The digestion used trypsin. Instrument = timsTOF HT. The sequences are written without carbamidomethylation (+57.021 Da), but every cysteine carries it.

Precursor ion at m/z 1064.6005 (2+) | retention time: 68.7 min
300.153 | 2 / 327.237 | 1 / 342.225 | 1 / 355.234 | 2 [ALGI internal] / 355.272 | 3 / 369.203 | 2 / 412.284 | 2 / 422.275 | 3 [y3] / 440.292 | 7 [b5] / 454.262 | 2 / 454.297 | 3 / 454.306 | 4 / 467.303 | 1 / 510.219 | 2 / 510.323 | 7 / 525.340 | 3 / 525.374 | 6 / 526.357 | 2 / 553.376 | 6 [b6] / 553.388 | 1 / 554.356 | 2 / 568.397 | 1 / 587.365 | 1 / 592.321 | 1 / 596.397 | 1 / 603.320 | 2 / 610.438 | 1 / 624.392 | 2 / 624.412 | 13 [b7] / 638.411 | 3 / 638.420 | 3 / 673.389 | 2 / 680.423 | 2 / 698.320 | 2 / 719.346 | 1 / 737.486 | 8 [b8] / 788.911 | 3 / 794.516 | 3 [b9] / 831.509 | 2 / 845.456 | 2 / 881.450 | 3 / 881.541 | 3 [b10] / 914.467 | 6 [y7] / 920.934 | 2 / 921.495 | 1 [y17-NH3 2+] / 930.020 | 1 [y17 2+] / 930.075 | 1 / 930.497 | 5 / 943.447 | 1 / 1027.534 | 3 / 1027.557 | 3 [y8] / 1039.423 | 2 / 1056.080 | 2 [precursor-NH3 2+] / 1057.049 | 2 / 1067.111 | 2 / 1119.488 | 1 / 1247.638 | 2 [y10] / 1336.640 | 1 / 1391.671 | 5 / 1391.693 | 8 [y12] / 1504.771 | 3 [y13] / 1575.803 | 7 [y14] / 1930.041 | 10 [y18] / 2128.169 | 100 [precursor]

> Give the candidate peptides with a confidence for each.
VVALGIAIGSGYLFETDFKK, firm, 99%

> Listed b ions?
b5, b6, b7, b8, b9 and b10.

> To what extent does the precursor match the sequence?
The calculated value is m/z 1064.5881, and the resulting error is +11.7 ppm.

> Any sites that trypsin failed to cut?
Total missed: 1 (after K19).